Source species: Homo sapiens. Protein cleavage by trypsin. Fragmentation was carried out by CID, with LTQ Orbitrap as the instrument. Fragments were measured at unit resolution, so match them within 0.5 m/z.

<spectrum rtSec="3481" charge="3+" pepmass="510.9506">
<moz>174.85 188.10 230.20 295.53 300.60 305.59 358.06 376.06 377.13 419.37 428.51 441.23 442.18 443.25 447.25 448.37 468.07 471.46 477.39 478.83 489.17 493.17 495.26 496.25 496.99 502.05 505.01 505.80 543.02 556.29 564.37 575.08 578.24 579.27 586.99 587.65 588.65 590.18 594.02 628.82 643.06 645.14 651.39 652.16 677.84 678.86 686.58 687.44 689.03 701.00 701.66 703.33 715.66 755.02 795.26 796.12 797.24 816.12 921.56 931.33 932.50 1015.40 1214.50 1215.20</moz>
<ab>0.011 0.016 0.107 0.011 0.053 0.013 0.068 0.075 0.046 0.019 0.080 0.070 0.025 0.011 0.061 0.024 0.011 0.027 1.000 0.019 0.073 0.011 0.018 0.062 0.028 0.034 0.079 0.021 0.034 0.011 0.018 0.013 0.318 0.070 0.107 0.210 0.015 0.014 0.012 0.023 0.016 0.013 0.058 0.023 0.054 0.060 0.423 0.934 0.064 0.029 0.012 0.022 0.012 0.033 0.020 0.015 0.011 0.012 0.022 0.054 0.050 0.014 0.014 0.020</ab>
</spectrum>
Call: unassigned